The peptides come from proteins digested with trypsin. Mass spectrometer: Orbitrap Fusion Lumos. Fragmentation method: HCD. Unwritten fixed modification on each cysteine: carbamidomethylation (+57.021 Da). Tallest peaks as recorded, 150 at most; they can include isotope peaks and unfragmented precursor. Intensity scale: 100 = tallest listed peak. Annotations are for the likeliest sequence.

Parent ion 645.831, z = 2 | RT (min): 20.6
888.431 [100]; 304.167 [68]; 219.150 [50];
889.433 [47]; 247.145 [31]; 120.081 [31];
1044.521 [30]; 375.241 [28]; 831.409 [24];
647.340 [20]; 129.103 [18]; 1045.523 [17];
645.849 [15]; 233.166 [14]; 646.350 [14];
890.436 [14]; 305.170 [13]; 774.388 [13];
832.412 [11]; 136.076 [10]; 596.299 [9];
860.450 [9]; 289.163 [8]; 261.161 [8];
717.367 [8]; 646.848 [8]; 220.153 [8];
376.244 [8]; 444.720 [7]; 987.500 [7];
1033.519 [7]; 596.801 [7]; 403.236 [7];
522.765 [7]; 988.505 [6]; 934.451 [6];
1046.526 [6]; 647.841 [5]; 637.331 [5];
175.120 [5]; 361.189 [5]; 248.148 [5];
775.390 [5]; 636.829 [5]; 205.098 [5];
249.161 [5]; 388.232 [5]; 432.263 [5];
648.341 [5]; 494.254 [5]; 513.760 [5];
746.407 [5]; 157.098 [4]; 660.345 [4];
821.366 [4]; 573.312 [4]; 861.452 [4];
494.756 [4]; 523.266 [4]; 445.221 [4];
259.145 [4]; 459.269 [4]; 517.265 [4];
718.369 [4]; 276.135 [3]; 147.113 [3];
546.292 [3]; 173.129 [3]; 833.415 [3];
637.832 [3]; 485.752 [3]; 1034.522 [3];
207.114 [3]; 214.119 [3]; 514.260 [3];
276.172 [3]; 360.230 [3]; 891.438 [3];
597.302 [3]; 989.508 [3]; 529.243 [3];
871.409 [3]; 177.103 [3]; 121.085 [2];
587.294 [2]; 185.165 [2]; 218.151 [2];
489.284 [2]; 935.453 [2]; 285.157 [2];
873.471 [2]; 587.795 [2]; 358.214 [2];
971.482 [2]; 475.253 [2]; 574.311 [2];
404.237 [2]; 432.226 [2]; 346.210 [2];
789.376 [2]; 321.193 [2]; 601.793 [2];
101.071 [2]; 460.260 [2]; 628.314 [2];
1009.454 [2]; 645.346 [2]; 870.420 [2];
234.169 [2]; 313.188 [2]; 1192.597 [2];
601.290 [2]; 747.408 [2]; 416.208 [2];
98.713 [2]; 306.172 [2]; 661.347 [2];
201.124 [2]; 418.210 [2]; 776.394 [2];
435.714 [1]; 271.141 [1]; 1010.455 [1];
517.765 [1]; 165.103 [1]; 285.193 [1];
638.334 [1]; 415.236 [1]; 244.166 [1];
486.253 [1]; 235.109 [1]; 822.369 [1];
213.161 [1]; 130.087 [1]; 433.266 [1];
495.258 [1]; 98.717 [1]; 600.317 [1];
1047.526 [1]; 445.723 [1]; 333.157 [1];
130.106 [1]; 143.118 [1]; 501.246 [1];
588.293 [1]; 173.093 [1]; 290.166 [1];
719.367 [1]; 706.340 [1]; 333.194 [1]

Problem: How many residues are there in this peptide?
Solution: Number of residues: 14.

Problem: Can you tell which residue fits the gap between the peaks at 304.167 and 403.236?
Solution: The gap is 99.069, which matches valine (V), residue mass 99.068.

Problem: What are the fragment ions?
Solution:
m/z 175.12: y1
m/z 289.16: y2
m/z 388.23: y3
m/z 459.27: y4
m/z 573.31: y5
m/z 660.35: y6
m/z 717.37: y7
m/z 774.39: y8
m/z 831.41: y9
m/z 416.21: y9 2+
m/z 888.43: y10
m/z 444.72: y10 2+
m/z 987.50: y11
m/z 494.25: y11 2+
m/z 1044.52: y12
m/z 522.77: y12 2+
m/z 596.30: y13 2+
m/z 247.15: b2
m/z 304.17: b3
m/z 403.24: b4
m/z 460.26: b5
m/z 870.42: y10-H2O
m/z 871.41: y10-NH3
m/z 435.71: y10-H2O 2+
m/z 513.76: y12-H2O 2+
m/z 587.29: y13-H2O 2+
m/z 219.15: a2
m/z 276.17: a3
m/z 375.24: a4
m/z 432.26: a5
m/z 636.83: precursor-H2O 2+
m/z 129.10: int GV-CO
m/z 157.10: int GV
m/z 177.10: int FG-CO
m/z 205.10: int FG
m/z 214.12: int VN
m/z 271.14: int GVGG
m/z 285.16: int NAV
m/z 361.19: int FGVG
m/z 120.08: immonium F
m/z 121.09: immonium F iso1
m/z 130.11: int GV-CO iso1
m/z 220.15: a2 iso1
m/z 248.15: b2 iso1
m/z 290.17: y2 iso1
m/z 305.17: b3 iso1
m/z 306.17: b3 iso2
m/z 376.24: a4 iso1
m/z 404.24: b4 iso1
m/z 433.27: a5 iso1
m/z 445.22: y10 2+ iso1
m/z 445.72: y10 2+ iso2
m/z 494.76: y11 2+ iso1
m/z 495.26: y11 2+ iso2
m/z 514.26: y12-H2O 2+ iso1
m/z 523.27: y12 2+ iso1
m/z 574.31: y5 iso1
m/z 587.80: y13-H2O 2+ iso1
m/z 588.29: y13-H2O 2+ iso2
m/z 596.80: y13 2+ iso1
m/z 597.30: y13 2+ iso2
m/z 637.33: precursor-H2O 2+ iso1
m/z 637.83: precursor-H2O 2+ iso2
m/z 638.33: precursor-H2O 2+ iso3
m/z 661.35: y6 iso1
m/z 718.37: y7 iso1
m/z 719.37: y7 iso2
m/z 775.39: y8 iso1
m/z 776.39: y8 iso2
m/z 832.41: y9 iso1
m/z 833.42: y9 iso2
m/z 889.43: y10 iso1
m/z 890.44: y10 iso2
m/z 891.44: y10 iso3
m/z 988.51: y11 iso1
m/z 989.51: y11 iso2
m/z 1045.52: y12 iso1
m/z 1046.53: y12 iso2
m/z 1047.53: y12 iso3

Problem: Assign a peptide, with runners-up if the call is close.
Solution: VFGVGGGGSNAVNR (almost certain, 99%)

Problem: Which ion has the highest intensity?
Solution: The peak at m/z 888.431 belongs to y10, i.e. the last 10 residues (GGGGSNAVNR), charge 1+.

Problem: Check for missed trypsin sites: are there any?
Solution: The peptide contains none.